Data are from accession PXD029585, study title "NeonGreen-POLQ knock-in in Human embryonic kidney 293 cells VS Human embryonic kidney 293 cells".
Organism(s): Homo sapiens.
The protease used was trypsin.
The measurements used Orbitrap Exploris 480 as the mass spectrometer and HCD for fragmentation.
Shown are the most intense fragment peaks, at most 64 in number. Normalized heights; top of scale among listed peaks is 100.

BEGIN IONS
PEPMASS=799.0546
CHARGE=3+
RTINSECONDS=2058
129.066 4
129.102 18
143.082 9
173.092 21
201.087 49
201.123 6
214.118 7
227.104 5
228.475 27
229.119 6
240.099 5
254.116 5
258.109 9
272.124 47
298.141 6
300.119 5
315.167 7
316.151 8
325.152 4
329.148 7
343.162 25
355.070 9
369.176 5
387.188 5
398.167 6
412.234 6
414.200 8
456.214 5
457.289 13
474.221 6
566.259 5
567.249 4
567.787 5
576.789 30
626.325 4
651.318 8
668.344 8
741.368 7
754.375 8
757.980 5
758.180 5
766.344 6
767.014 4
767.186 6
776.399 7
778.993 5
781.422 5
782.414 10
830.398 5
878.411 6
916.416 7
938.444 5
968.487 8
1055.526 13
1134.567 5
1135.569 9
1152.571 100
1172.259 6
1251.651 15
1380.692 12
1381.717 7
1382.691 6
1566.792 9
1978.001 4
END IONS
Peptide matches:
  AEAAAEQSASVEVPSSNVQQHQK, firm, 99%
Mods: none | Theoretical neutral mass: 2394.1411 Da | Precursor mass error: +0.3 ppm | Explained intensity: 71% | Cleavages seen: 13 of 22 | Organism: Homo sapiens
Annotated peaks: 129.10 = y1-H2O; 143.08 = internal-AA; 173.09 = a2; 201.09 = b2; 201.12 = internal-VE-CO; 214.12 = internal-NV; 229.12 = internal-VE; 240.10 = internal-EQ-H2O; 254.12 = b3-H2O; 258.11 = internal-EQ; 272.12 = b3; 298.14 = internal-SVE-H2O; 315.17 = a4; 316.15 = internal-SVE; 325.15 = b4-H2O; 329.15 = internal-AEQ; 343.16 = b4; 387.19 = internal-ASVE; 412.23 = y3; 414.20 = b5; 567.79 = y10-H2O²⁺; 576.79 = y10²⁺; 626.33 = y11²⁺; 651.32 = y5-NH3; 668.34 = y5; 916.42 = b10; 968.49 = y8; 1055.53 = y9; 1134.57 = y10-H2O; 1135.57 = y10-NH3; 1152.57 = y10; 1251.65 = y11; 1380.69 = y12; 1566.79 = y14